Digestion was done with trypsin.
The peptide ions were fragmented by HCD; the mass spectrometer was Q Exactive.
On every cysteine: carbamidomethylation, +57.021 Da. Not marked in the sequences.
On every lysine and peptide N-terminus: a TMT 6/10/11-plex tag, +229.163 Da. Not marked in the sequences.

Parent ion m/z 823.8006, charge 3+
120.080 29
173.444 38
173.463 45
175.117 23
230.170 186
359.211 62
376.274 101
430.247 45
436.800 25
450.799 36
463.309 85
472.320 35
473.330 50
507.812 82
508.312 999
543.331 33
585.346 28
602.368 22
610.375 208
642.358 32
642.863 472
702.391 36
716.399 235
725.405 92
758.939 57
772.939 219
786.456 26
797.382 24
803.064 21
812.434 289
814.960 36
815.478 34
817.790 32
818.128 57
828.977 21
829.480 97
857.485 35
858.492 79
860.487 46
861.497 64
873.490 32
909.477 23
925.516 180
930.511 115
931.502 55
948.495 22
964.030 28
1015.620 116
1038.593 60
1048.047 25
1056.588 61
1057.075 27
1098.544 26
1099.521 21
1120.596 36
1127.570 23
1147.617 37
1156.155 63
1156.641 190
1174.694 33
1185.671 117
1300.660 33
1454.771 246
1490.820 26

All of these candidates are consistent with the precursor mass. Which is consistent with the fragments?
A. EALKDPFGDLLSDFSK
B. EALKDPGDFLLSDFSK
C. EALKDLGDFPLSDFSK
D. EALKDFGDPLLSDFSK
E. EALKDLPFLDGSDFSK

Selected: B, EALKDPGDFLLSDFSK. Ion types: b and y; matched: 19 for A, 22 for B, 17 for C, 19 for D and 15 for E.

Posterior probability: 0.99
Ions assigned:
120.080,imm. F
230.170,intact tag
359.211,b1
376.274,y1
430.247,b2
450.799,b4^2+
463.309,y2
508.312,b5^2+
543.331,b3
585.346,b7^2+
610.375,y3
642.863,b8^2+
716.399,b9^2+
725.405,y4
772.939,b10^2+
812.434,y5
817.790,prec-H2O^3+
818.128,prec-NH3^3+
829.480,b11^2+
925.516,y6
930.511,b13^2+
964.030,y13^2+
1015.620,b5
1038.593,y7
1185.671,y8
1454.771,y11